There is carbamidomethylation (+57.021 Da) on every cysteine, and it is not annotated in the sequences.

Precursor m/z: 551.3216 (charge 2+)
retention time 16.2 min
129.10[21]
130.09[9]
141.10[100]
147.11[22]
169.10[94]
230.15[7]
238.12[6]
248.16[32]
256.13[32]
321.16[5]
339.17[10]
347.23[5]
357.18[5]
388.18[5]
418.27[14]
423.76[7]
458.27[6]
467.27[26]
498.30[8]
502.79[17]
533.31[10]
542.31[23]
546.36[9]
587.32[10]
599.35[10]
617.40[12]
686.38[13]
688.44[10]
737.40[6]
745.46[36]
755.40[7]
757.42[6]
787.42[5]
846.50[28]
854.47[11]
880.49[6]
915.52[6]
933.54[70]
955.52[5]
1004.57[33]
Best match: PASTGAAKAVTK
Estimated probability: 0.90
PTMs: none | Cleavages seen: 11 of 11
Marked peaks: 147.11 [y1], 248.16 [y2], 347.23 [y3], 418.27 [y4], 546.36 [y5], 617.40 [y6], 688.44 [y7], 745.46 [y8], 846.50 [y9], 423.76 [y9^2], 933.54 [y10], 467.27 [y10^2], 1004.57 [y11], 502.79 [y11^2], 169.10 [b2], 256.13 [b3], 357.18 [b4], 755.40 [b9], 854.47 [b10], 955.52 [b11], 129.10 [y1-H2O], 130.09 [y1-NH3], 230.15 [y2-H2O], 915.52 [y10-H2O], 458.27 [y10-H2O^2], 238.12 [b3-H2O], 339.17 [b4-H2O], 737.40 [b9-H2O], 141.10 [a2], 542.31 [prec-H2O^2]

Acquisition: This sample is of Homo sapiens origin. The sample: material: ejaculated spermatozoa. The experiment used HCD for fragmentation.